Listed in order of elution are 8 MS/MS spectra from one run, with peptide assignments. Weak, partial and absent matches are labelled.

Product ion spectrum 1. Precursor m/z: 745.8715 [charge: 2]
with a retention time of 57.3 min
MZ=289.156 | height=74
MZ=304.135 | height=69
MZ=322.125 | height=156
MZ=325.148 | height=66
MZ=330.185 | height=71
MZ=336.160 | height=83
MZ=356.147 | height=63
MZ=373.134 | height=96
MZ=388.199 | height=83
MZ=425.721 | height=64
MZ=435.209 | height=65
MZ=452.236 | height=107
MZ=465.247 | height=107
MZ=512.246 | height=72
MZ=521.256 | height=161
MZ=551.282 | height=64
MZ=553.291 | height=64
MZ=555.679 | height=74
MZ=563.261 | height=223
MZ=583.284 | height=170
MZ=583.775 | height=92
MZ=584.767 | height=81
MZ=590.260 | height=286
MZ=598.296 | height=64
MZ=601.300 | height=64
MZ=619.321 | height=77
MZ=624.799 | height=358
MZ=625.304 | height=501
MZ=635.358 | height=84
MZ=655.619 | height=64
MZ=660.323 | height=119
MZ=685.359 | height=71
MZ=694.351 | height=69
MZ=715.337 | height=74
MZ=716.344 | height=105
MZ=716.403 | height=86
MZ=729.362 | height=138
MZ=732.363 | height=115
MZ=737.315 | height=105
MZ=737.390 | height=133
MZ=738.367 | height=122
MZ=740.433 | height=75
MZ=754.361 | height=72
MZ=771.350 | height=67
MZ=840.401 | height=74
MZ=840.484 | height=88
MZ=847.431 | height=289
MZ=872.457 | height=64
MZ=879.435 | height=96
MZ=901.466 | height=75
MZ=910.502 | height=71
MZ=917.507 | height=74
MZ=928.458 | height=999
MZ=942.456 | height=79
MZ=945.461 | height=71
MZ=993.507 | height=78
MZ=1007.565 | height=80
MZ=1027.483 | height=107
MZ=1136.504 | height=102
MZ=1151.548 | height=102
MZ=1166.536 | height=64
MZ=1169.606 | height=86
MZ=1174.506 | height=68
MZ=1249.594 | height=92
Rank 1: FC(pam)IQPQLPDGC(pam)K (confidence 0.90)
PTMs: propionamide on C2 and propionamide on C11 | Intensity explained: 29% | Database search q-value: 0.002 | Residues whose order the peaks leave open: F1-C2, Q6-L7, P8-K12
Matched peaks: 304.14: y2-NH3; 322.13: b2; 435.21: b3; 551.28: int PQLPD; 563.26: b4; 590.26: y5; 660.32: b5; 771.35: b6-NH3; 901.47: b7; 928.46: y8; 1169.61: y10

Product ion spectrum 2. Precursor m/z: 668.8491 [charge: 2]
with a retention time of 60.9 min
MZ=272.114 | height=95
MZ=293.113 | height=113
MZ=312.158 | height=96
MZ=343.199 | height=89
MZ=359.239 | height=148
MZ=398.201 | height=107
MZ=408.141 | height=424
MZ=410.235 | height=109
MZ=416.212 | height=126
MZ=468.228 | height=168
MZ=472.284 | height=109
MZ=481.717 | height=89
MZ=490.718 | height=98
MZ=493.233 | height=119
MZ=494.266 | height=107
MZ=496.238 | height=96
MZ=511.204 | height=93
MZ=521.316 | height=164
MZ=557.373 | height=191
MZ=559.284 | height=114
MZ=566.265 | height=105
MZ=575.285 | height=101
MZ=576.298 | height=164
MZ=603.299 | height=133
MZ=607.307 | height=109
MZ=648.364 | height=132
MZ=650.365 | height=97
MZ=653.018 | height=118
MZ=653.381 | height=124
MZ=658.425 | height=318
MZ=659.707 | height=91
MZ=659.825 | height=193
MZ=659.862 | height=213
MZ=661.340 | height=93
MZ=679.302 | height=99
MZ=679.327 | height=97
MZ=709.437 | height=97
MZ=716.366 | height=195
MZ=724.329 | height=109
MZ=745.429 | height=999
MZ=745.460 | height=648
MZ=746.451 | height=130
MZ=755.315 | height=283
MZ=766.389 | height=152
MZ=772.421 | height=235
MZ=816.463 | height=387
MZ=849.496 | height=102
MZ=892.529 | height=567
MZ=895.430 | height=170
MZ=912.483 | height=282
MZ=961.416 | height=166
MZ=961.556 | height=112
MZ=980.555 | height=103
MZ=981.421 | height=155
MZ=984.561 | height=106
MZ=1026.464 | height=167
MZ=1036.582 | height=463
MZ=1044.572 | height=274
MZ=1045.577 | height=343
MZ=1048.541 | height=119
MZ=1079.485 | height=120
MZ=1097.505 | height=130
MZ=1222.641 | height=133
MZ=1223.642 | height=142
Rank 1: YEDLAPC(pam)ITLK (confidence 0.99)
PTMs: propionamide on C7 | Intensity explained: 23% | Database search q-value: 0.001 | Residues whose order the peaks leave open: Y1-E2, C7-K11
Matched peaks: 293.11: b2; 408.14: b3; 648.36: y5; 745.43: y6; 816.46: y7; 1044.57: y9; 1045.58: y9 13C

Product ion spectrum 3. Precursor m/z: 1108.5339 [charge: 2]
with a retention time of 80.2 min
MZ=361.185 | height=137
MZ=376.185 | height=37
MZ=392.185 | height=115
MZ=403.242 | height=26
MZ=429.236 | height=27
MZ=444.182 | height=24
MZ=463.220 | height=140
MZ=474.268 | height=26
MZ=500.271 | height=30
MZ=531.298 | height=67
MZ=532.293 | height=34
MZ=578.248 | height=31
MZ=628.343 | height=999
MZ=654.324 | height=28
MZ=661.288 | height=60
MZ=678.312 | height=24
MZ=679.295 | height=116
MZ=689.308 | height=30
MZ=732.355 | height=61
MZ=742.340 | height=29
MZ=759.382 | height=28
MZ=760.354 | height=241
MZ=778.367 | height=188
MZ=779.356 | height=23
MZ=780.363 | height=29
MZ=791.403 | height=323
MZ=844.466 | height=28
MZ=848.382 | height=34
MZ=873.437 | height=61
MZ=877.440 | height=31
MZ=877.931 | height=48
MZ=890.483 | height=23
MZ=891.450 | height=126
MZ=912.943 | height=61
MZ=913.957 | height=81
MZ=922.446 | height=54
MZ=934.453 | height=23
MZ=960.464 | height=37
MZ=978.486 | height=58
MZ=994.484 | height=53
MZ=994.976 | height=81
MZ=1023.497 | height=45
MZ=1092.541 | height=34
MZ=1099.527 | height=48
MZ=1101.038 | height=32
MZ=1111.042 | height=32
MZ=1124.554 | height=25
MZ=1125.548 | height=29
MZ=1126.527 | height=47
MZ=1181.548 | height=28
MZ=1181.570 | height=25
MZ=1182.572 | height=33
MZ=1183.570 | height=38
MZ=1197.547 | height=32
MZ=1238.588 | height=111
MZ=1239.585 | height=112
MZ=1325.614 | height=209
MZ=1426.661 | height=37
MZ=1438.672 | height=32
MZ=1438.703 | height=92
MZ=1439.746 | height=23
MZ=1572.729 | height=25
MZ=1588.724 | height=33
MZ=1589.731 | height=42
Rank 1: RVFC(pam)VTSC(pam)SLSLRM(ox)YHR (confidence 0.90)
PTMs: propionamide on C4, propionamide on C8 and oxidation on M14 | Intensity explained: 21% | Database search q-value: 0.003 | Residues whose order the peaks leave open: R1-F3, C4-L10, R13-R17
Matched peaks: 403.24: b3; 759.38: b6-H2O; 778.37: y5; 891.45: y6; 960.46: y7-H2O; 978.49: y7; 1099.53: prec-H2O++; 1238.59: b10; 1239.59: b10 13C; 1325.61: b11; 1438.70: b12

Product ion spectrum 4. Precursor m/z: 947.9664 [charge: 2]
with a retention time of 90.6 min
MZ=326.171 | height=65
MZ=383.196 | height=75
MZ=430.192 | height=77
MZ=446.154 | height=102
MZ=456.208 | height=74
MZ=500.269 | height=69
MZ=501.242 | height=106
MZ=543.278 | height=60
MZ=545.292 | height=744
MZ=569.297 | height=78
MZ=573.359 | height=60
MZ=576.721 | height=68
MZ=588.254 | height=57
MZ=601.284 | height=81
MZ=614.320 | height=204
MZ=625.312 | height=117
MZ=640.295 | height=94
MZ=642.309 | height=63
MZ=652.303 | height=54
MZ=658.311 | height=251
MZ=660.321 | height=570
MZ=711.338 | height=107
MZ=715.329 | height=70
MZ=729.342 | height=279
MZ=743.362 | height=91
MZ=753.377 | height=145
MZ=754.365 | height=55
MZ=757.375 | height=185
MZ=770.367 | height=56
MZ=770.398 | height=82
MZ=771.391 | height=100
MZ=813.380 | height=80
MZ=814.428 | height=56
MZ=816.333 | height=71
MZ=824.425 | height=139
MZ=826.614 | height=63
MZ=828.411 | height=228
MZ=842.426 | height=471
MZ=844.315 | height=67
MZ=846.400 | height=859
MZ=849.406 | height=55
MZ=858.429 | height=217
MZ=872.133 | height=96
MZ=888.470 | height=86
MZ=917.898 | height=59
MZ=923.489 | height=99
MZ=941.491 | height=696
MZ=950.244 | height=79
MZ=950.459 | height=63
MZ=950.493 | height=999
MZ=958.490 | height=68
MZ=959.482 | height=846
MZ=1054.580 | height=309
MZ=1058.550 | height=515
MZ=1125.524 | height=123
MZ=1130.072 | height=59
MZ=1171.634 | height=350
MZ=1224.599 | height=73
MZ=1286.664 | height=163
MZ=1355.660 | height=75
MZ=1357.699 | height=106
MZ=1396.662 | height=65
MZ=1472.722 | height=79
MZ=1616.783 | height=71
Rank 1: TLADVNGVIEEEFTMAR (confidence 0.90)
PTMs: none | Intensity explained: 8% | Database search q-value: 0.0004 | Residues whose order the peaks leave open: T1-V5, I9-E11, F13-R17
Matched peaks: 383.20: b4-H2O; 500.27: b5; 614.32: b6; 625.31: y5; 753.38: b8-NH3; 754.37: y6; 770.40: b8; 1125.52: y9; 1224.60: y10

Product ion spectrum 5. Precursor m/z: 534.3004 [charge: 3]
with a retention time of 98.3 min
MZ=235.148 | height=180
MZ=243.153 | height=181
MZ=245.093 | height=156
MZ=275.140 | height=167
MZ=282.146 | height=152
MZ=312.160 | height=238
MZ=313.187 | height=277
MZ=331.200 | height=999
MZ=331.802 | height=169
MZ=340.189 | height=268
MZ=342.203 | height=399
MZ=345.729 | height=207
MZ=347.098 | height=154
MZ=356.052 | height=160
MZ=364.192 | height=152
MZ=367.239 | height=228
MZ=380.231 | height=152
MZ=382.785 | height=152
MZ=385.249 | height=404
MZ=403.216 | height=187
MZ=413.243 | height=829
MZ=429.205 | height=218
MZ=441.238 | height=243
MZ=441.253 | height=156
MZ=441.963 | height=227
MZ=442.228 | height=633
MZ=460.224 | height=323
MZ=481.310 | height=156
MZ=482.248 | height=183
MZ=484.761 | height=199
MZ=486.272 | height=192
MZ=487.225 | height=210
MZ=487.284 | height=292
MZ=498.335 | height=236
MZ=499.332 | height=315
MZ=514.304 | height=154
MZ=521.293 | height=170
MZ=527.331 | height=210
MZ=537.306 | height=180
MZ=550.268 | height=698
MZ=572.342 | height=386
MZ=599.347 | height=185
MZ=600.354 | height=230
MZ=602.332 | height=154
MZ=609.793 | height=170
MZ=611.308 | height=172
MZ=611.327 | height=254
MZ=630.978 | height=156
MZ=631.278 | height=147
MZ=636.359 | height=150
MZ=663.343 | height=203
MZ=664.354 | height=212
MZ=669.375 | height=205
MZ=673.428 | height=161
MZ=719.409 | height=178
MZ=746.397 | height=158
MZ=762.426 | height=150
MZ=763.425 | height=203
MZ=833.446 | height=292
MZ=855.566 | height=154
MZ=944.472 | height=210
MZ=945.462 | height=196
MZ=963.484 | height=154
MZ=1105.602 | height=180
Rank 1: LIDALIENFLQPSK (confidence 0.90)
PTMs: none | Intensity explained: 31% | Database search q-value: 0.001 | Residues whose order the peaks leave open: L1-D3, L5-E7, L10-Q11, P12-K14
Matched peaks: 313.19: y3-H2O; 331.20: y3; 342.20: b3; 413.24: b4; 441.25: y4-H2O; 442.23: y4-NH3; 486.27: int FLQP; 572.34: y5; 719.41: y6; 833.45: y7; 944.47: y8-H2O; 945.46: y8-NH3

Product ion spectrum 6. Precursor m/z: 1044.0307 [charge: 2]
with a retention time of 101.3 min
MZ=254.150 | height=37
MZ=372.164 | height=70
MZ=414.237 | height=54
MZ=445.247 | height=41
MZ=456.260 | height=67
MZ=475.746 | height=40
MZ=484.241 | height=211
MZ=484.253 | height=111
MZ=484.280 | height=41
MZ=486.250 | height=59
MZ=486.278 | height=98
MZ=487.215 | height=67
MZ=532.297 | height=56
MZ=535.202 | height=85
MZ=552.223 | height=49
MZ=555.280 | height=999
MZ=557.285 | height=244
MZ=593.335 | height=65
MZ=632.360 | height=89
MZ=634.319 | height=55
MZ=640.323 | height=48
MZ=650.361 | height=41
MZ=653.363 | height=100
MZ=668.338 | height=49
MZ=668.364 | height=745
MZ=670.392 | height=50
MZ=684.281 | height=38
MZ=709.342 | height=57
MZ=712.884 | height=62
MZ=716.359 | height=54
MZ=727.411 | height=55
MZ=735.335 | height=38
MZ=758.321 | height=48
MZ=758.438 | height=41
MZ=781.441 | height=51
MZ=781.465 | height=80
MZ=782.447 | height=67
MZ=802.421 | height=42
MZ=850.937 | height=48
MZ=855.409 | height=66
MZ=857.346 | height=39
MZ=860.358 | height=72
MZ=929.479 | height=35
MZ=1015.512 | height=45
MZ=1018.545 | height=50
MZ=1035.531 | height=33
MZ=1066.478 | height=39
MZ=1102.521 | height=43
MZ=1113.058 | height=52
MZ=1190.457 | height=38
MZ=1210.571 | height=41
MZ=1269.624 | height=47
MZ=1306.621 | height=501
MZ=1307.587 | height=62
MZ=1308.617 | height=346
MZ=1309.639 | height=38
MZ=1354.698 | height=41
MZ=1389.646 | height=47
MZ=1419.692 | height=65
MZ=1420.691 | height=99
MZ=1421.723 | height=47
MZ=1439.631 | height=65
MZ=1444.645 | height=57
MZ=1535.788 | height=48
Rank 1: QLNGAALIQQKTDEAPDFK (confidence 0.45)
Matched peaks: 484.25: b5; 555.28: b6; 650.36: b7-H2O; 668.36: b7; 781.47: b8; 802.42: y14++; 1035.53: prec-NH3++; 1306.62: y11; 1419.69: y12; 1420.69: y12 13C

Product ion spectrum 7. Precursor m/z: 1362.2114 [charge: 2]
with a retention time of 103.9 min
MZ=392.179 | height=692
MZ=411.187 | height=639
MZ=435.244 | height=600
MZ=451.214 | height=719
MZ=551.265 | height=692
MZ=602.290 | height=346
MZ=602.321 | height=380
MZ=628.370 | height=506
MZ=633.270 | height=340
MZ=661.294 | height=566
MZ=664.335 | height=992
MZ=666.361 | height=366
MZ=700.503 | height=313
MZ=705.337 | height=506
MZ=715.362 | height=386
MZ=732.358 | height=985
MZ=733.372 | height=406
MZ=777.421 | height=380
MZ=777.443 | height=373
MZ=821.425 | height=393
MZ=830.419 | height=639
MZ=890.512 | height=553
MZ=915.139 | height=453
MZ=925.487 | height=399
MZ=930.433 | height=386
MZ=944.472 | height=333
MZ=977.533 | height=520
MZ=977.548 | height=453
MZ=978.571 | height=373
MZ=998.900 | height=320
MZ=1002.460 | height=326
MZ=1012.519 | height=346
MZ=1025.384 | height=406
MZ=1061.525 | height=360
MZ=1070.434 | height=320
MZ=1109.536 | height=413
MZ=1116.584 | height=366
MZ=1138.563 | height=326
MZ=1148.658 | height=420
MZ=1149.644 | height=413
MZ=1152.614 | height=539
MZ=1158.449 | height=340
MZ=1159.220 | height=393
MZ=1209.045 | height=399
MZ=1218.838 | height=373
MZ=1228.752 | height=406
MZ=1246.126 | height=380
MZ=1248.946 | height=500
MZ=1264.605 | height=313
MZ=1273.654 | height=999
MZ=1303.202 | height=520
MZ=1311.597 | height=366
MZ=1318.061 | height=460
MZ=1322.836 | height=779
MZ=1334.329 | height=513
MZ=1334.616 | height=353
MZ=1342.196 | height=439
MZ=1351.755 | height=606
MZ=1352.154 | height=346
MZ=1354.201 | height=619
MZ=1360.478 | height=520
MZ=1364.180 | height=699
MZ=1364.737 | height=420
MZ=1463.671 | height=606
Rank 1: VGYTPDVLTDTTAELAVSLLLTTC(pam)R (confidence 0.90)
PTMs: propionamide on C24 | Intensity explained: 16% | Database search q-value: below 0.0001 | Residues whose order the peaks leave open: V1-V7, L8-D10, T11-E14, L15-V17, T22-R25
Matched peaks: 551.27: y4; 664.34: y5; 732.36: b7; 777.42: y6; 890.51: y7; 977.55: y8; 1061.53: b10; 1463.67: b14

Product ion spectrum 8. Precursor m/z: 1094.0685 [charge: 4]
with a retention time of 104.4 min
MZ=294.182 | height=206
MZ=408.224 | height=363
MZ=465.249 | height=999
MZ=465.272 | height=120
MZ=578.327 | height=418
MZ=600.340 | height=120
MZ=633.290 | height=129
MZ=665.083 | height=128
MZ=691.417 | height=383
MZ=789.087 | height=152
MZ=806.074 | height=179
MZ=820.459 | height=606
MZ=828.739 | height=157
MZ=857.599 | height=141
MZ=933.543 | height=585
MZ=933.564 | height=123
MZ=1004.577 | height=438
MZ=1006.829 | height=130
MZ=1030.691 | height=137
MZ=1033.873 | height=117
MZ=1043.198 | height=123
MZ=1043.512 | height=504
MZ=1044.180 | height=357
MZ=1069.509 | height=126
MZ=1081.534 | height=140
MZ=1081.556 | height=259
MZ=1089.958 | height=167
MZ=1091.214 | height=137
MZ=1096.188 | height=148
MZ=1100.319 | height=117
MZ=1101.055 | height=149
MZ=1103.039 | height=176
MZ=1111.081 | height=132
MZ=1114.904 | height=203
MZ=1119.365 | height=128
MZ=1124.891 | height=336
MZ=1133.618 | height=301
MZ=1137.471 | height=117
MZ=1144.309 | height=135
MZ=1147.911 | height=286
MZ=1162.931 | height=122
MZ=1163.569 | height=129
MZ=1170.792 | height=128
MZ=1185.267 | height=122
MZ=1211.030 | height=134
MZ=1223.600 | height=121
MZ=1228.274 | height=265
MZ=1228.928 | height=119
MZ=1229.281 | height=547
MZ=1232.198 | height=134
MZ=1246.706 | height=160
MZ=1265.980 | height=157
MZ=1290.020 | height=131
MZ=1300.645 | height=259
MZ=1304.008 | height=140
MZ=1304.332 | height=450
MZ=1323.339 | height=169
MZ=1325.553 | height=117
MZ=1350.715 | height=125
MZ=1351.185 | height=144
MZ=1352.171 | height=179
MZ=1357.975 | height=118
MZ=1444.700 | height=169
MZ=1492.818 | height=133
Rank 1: KDVLQEMEM(ox)LNAFSTTIHVPNIATGEQLLEALELLGNFK (confidence 0.50); KDVLQEM(ox)EMLNAFSTTIHVPNIATGEQLLEALELLGNFK (confidence 0.40)
Matched peaks, assuming the first: 294.18: y2; 408.22: y3; 465.25: y4; 578.33: y5; 691.42: y6; 820.46: y7; 933.54: y8; 1004.58: y9; 1043.20: b28+++; 1133.62: y10; 1185.27: b32+++; 1228.27: b33+++; 1246.71: y11; 1265.98: b34+++

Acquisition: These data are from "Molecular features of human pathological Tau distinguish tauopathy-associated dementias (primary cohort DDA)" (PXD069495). The sample derives from Homo sapiens. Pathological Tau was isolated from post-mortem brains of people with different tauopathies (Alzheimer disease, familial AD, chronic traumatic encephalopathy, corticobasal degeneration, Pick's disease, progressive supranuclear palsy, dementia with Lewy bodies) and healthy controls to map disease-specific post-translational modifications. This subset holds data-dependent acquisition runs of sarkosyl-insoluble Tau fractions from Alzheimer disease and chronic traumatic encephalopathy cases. Cleaved with trypsin. MS/MS acquired on timsTOF Pro.